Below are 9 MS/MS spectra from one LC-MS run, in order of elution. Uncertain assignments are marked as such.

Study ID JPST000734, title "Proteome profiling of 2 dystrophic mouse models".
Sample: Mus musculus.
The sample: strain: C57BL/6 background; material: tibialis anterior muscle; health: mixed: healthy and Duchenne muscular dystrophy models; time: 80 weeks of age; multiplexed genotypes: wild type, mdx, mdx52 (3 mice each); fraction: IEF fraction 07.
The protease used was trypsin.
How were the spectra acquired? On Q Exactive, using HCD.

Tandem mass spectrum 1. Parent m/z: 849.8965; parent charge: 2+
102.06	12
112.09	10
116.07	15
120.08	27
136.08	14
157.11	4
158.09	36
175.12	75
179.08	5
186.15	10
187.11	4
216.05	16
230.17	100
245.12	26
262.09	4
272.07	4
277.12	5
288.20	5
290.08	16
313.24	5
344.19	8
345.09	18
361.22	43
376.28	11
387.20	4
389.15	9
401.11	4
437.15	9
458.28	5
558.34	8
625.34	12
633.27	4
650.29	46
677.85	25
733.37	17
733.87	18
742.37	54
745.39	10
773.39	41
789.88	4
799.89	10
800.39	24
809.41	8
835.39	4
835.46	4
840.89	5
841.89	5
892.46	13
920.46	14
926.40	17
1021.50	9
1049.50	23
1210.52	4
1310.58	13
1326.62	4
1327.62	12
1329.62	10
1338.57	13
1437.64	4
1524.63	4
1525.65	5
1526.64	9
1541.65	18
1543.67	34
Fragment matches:
- y(1)+, 175.12
- y(3)+, 361.22
- y(5)+, 650.29
- y(7)+, 926.40
- b(4)+, 773.39
- b(5)+, 920.46
- b(6)+, 1049.50
- b(8)+, 1338.57
- b(9)+, 1437.64
- y(1)-H2O+, 157.11
- y(1)-NH3+, 158.09
- y(2)-NH3+, 245.12
- y(3)-NH3+, 344.19
- y(5)-NH3+, 633.27
- a(4)+, 745.39
- a(5)+, 892.46
- a(6)+, 1021.50
- a(8)+, 1310.58
- prec-H2O++, 840.89
- internal C[Carbamidomethyl]EV, 389.15
- internal FEC[Carbamidomethyl], 437.15
- imm. E, 102.06
- imm. R-NH3, 112.09
- imm. F, 120.08
- whole tag, 230.17
Shortlist:
* [TMT6plex]-DEAK[Succinyl]FEC[Carbamidomethyl]EVSR - 0.90
Calculated monoisotopic mass: 1697.7770 Da; Share of listed intensity explained: 57%

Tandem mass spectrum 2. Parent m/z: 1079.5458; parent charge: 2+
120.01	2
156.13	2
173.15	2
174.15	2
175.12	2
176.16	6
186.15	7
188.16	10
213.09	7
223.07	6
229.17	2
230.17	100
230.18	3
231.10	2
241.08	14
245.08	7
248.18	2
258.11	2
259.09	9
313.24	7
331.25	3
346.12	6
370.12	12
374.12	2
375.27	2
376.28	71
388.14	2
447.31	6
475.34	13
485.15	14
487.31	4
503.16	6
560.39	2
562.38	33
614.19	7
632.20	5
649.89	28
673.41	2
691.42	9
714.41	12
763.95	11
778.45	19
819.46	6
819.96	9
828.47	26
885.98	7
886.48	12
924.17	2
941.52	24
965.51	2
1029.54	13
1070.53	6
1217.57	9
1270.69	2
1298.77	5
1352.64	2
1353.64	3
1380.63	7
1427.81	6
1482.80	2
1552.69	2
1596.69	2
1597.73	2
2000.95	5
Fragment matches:
- y(1)+, 376.28
- y(2)+, 475.34
- y(3)+, 562.38
- y(4)+, 691.42
- y(5)+, 778.45
- y(6)+, 941.52
- b(8)+, 1217.57
- b(9)+, 1380.63
- y(4)-H2O+, 673.41
- a(9)+, 1352.64
- prec-H2O++, 1070.53
- internal TED, 346.12
- internal EDE, 374.12
- whole tag, 230.17
- a(9)+ iso1, 1353.64
Shortlist:
* [TMT6plex]-GTEDEVEK[Succinyl]YSESVK[TMT6plex] - 0.40
* another sequence or form - 0.60

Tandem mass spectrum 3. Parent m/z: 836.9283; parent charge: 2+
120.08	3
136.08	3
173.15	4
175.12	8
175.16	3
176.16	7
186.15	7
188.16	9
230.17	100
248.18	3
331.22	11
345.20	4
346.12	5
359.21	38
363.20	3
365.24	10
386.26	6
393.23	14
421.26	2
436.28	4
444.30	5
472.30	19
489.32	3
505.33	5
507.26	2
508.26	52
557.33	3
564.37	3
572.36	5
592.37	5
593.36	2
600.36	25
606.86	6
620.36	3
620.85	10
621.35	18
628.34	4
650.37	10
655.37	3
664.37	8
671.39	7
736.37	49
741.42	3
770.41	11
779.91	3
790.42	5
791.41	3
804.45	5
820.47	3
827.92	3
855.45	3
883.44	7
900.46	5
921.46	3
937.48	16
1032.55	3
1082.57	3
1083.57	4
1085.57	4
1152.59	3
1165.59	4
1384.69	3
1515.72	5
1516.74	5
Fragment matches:
- y(3)+, 346.12
- y(5)+, 790.42
- y(6)+, 937.48
- y(8)+, 1165.59
- b(1)+, 393.23
- b(2)+, 508.26
- b(3)+, 621.35
- b(4)+, 736.37
- b(5)+, 883.44
- b(6)++, 620.85
- b(7)++, 664.37
- b(9)++, 770.41
- b(7)-H2O++, 655.37
- a(1)+, 365.24
- a(3)+, 593.36
- a(5)+, 855.45
- prec-H2O++, 827.92
- internal FK[TMT6plex]S, 592.37
- internal DFK[TMT6plex], 620.36
- imm. F, 120.08
- imm. Y, 136.08
- whole tag, 230.17
Shortlist:
* [TMT6plex]-YDLDFK[TMT6plex]SPDD - 0.99
Calculated monoisotopic mass: 1671.8398 Da; Share of listed intensity explained: 56%; Specificity: one end was not made by the enzyme

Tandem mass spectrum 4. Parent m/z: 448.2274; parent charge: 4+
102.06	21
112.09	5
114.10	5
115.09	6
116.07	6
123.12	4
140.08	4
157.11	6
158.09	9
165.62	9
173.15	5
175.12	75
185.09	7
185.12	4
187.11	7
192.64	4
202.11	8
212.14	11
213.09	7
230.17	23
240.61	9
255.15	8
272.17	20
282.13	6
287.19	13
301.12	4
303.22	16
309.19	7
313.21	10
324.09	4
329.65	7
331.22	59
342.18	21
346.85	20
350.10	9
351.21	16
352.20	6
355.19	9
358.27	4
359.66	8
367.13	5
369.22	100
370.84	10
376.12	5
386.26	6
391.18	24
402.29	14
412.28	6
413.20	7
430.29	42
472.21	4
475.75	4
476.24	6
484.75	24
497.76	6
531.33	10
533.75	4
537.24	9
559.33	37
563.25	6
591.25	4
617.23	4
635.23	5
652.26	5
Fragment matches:
- y(1)+, 175.12
- y(2)+, 272.17
- y(3)+, 369.22
- y(3)++, 185.12
- b(1)+, 331.22
- b(2)+, 430.29
- b(3)+, 559.33
- y(1)-H2O+, 157.11
- y(1)-NH3+, 158.09
- y(2)-NH3+, 255.15
- y(3)-H2O+, 351.21
- y(3)-NH3+, 352.20
- b(2)-H2O+, 412.28
- a(1)+, 303.22
- a(2)+, 402.29
- a(3)+, 531.33
- internal PD-CO, 185.09
- internal PD, 213.09
- internal VAD[Cation:Ca], 324.09
- internal D[Cation:Ca]VP, 350.10
- imm. E, 102.06
- imm. R-NH3, 112.09
- whole tag, 230.17
Shortlist:
* [TMT6plex]-TVELDVADVPDPPR + a calcium ion in place of two protons (+37.947 Da) (site open) - 0.40
* another sequence or form - 0.60

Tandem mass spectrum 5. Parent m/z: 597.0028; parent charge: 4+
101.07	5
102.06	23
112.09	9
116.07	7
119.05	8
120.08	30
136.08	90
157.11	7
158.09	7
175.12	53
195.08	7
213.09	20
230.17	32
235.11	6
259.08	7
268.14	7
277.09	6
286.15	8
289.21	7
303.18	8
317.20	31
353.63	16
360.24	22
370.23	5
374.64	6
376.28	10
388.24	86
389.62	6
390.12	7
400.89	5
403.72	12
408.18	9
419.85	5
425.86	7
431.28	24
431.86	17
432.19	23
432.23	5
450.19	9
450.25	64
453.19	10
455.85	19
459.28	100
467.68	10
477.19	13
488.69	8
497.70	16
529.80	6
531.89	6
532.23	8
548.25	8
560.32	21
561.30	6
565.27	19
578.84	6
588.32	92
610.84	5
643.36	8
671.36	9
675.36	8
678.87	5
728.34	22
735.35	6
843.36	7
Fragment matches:
- y(1)+, 175.12
- y(2)+, 303.18
- y(3)+, 450.25
- y(4)+, 565.27
- y(5)+, 728.34
- y(7)++, 497.70
- b(1)+, 317.20
- b(2)+, 388.24
- b(3)+, 459.28
- b(4)+, 588.32
- b(5)+, 735.35
- y(1)-H2O+, 157.11
- y(1)-NH3+, 158.09
- y(2)-NH3+, 286.15
- y(4)-NH3+, 548.25
- y(7)-H2O++, 488.69
- b(2)-H2O+, 370.23
- b(5)-CH4SO+, 671.36
- a(1)+, 289.21
- a(2)+, 360.24
- a(3)+, 431.28
- a(4)+, 560.32
- internal SF, 235.11
- internal EM[Oxidation]-H2O, 259.08
- internal EM[Oxidation], 277.09
- imm. Q, 101.07
- imm. E, 102.06
- imm. R-NH3, 112.09
- imm. F, 120.08
- imm. Y, 136.08
- whole tag, 230.17
Shortlist:
* [TMT6plex]-SAAEM[Oxidation]YGSSFDLDYDFQR, carrying a calcium ion in place of two protons (+37.947 Da) at an undetermined site - 0.90

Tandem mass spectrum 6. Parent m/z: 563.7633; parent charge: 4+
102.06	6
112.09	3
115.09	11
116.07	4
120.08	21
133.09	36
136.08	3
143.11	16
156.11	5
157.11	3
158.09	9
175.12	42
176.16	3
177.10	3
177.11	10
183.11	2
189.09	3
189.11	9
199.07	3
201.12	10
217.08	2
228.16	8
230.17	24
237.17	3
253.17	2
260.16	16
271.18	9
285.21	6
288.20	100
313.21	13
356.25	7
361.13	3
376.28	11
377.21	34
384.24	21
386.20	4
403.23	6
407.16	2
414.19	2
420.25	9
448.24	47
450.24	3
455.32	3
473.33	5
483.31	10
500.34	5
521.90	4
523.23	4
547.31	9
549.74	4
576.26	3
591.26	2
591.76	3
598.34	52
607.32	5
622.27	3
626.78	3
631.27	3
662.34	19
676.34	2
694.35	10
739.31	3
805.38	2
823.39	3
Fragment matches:
- y(1)+, 175.12
- y(2)+, 288.20
- y(3)+, 403.23
- y(5)+, 607.32
- y(6)+, 694.35
- y(9)++, 523.23
- y(11)++, 631.27
- y(13)++, 739.31
- b(1)+, 377.21
- b(2)+, 448.24
- b(3)+, 547.31
- b(4)+, 662.34
- y(1)-H2O+, 157.11
- y(1)-NH3+, 158.09
- y(2)-NH3+, 271.18
- y(3)-NH3+, 386.20
- y(6)-H2O+, 676.34
- y(11)-H2O++, 622.27
- b(2)-CH4SO+, 384.24
- b(3)-CH4SO+, 483.31
- b(4)-CH4SO+, 598.34
- a(2)+, 420.25
- internal IS-H2O, 183.11
- internal SE-CO, 189.09
- internal SE-H2O, 199.07
- internal IS, 201.12
- internal SE, 217.08
- internal SGFD, 407.16
- imm. E, 102.06
- imm. R-NH3, 112.09
- imm. F, 120.08
- whole tag, 230.17
Shortlist:
* [TMT6plex]-M[Oxidation]AVDISESEAIESGFDIR, carrying a potassium ion in place of a proton (+37.956 Da) at an undetermined site - 0.90

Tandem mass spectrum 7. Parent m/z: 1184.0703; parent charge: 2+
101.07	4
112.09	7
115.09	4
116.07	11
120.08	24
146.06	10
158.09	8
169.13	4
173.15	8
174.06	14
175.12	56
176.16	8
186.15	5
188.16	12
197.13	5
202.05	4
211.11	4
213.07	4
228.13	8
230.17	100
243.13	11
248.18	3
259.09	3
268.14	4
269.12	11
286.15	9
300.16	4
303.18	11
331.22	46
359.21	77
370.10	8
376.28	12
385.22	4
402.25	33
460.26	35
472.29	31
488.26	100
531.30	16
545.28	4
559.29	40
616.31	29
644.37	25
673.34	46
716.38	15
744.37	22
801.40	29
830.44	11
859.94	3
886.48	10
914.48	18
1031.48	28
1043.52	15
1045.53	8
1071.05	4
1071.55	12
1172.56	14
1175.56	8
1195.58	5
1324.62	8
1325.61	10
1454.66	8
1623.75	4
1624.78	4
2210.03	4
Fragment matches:
- y(1)+, 175.12
- y(2)+, 303.18
- y(3)+, 402.25
- y(5)+, 644.37
- y(7)+, 830.44
- y(9)+, 1195.58
- y(10)+, 1324.62
- y(13)+, 1623.75
- b(1)+, 359.21
- b(2)+, 488.26
- b(3)+, 559.29
- b(4)+, 616.31
- b(5)+, 673.34
- b(6)+, 744.37
- b(7)+, 801.40
- b(8)+, 914.48
- b(9)+, 1043.52
- b(10)+, 1172.56
- y(1)-NH3+, 158.09
- y(2)-NH3+, 286.15
- y(3)-NH3+, 385.22
- y(8)-NH3+, 1031.48
- a(1)+, 331.22
- a(2)+, 460.26
- a(6)+, 716.38
- a(8)+, 886.48
- prec-NH3++, 1175.56
- internal VQ, 228.13
- internal LE, 243.13
- internal EE, 259.09
- internal GLE, 300.16
- imm. Q, 101.07
- imm. R-NH3, 112.09
- imm. F, 120.08
- whole tag, 230.17
- y(10)+ iso1, 1325.61
Shortlist:
* [TMT6plex]-EEAGGAGLEEFW[Dioxidation]GELEVQR - 0.90
Calculated monoisotopic mass: 2366.1229 Da; Share of listed intensity explained: 79%

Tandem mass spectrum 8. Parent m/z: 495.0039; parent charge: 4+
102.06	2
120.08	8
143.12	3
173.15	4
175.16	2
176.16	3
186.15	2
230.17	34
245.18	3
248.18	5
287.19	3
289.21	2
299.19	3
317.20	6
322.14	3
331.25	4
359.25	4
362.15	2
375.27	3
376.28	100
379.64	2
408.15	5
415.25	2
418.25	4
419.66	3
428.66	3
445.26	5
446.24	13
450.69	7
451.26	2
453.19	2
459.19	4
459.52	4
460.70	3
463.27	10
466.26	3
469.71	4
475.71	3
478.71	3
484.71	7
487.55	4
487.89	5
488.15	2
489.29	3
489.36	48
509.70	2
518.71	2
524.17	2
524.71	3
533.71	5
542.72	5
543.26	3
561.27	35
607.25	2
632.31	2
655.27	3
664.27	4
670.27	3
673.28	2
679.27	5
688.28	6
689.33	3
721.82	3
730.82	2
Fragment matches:
- y(1)+, 376.28
- y(2)+, 489.36
- y(2)++, 245.18
- b(1)+, 317.20
- b(2)+, 446.24
- b(3)+, 561.27
- b(4)+, 632.31
- b(5)+, 689.33
- y(1)-NH3+, 359.25
- b(3)-H2O+, 543.26
- a(1)+, 289.21
- a(2)+, 418.25
- imm. E, 102.06
- imm. F, 120.08
- whole tag, 230.17
Shortlist:
* [TMT6plex]-SEDAGELDFSGLLK[TMT6plex] and a calcium ion in place of two protons (+37.947 Da), position not fixed by the fragments - 0.90

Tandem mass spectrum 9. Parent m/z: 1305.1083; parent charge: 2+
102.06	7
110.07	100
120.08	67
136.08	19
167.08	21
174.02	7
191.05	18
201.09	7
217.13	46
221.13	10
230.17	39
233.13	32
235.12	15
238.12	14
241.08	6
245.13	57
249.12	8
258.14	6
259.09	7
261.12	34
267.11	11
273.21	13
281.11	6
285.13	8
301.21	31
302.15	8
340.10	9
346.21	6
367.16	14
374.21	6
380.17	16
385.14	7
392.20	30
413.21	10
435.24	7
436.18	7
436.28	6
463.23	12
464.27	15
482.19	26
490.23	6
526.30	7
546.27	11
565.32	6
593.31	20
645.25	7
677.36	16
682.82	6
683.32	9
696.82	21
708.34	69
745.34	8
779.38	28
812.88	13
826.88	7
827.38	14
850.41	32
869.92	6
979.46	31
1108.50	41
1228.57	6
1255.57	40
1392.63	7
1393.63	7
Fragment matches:
- y(2)+, 281.11
- b(1)+, 301.21
- b(2)+, 464.27
- b(3)+, 593.31
- b(4)+, 708.34
- b(5)+, 779.38
- b(6)+, 850.41
- b(7)+, 979.46
- b(8)+, 1108.50
- b(9)+, 1255.57
- b(10)+, 1392.63
- b(10)++, 696.82
- b(11)++, 745.34
- b(12)++, 826.88
- a(1)+, 273.21
- a(2)+, 436.28
- a(3)+, 565.32
- internal AE, 201.09
- internal PF-CO, 217.13
- internal TF-CO, 221.13
- internal PY-CO, 233.13
- internal HP, 235.12
- internal EE-H2O, 241.08
- internal PF, 245.13
- internal TF, 249.12
- internal EE, 259.09
- internal PY, 261.12
- internal FH, 285.13
- internal PYI, 374.21
- internal PFF, 392.20
- internal PFFA, 463.23
- imm. E, 102.06
- imm. H, 110.07
- imm. F, 120.08
- imm. Y, 136.08
- whole tag, 230.17
- b(10)+ iso1, 1393.63
Shortlist:
* [TMT6plex]-AYEDAAEEFHPYIPFFATFD - 0.99
Calculated monoisotopic mass: 2608.2001 Da; Share of listed intensity explained: 76%; Specificity: one end was not made by the enzyme